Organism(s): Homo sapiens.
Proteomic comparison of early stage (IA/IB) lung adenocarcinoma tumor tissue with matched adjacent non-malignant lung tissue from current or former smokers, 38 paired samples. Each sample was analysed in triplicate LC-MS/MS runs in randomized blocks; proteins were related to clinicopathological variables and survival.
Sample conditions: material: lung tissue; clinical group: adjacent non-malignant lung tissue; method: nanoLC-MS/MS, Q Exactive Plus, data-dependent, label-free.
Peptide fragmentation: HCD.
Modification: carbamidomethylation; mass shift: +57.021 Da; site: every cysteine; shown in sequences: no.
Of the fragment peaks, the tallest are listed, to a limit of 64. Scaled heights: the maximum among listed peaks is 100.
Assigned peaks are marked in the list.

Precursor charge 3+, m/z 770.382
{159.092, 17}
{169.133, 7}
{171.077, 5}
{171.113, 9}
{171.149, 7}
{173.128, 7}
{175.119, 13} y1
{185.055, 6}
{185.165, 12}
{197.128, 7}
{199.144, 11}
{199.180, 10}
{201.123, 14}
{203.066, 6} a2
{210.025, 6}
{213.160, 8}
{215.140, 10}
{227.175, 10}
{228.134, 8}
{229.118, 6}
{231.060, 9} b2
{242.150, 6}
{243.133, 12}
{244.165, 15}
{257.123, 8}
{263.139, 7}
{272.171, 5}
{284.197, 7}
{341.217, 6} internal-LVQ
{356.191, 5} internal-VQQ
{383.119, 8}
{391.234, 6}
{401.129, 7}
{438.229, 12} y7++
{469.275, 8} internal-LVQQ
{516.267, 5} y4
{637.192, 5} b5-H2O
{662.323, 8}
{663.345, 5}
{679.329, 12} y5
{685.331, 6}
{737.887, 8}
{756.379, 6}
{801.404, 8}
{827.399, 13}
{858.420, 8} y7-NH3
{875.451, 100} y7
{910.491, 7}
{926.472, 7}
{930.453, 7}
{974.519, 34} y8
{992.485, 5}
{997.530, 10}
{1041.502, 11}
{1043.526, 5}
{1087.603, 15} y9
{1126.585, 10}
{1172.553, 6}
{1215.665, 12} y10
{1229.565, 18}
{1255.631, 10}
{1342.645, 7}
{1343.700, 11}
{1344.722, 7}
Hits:
1. DN[+0.9840]CTYVLVQQIVPVYGHFR, probability 98%
Mods: deamidation on N2
Monoisotopic mass: 2308.1310 Da
Bonds covered: 8 of 18
From protein: Mucin-5AC (MUC5AC, P98088)
Protein positions: 4941-4959
Residues whose order the peaks leave open: D1-N2, C3-Q9, P13-V14, G16-F18